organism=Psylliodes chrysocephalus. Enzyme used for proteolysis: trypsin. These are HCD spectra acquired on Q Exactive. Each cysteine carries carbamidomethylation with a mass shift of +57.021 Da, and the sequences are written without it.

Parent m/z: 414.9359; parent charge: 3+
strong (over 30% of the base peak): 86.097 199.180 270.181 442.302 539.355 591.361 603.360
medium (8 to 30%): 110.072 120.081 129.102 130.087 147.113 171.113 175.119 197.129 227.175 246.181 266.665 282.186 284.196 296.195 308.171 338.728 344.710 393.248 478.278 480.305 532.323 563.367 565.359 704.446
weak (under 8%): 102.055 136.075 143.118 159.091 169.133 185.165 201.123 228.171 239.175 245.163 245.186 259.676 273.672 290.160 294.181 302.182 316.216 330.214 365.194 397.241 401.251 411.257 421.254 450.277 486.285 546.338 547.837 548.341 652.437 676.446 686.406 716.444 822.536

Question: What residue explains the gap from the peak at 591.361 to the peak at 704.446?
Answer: A gap of 113.085 fits leucine or isoleucine (L/I), residue mass 113.084.

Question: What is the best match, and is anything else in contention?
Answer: LGIHGLLPPVVK
Confidence in the match: 99%

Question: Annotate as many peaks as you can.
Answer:
imm L/I	86.10
imm H	110.07
y1-H2O+	129.10
y1-NH3+	130.09
a2+	143.12
y1+	147.11
PV-CO internal	169.13
b2+	171.11
PV internal	197.13
LL-CO internal	199.18
LL internal	227.18
y2-H2O+	228.17
y2+	246.18
y5++	270.18
b3+	284.20
PPV internal	294.18
PVV internal	296.20
GIH internal	308.17
GIHG internal	365.19
PPVV internal	393.25
b8++	401.25
b4+	421.25
y4+	442.30
b5+	478.28
y9++	480.31
y5+	539.36
a6+	563.37
y11++	565.36
b6+	591.36
y6+	652.44
a7+	676.45
b7+	704.45
y8+	822.54

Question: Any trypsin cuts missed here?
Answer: No.

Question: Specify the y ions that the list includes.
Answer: y1, y2, y4, y5, y6, y8, y9 and y11.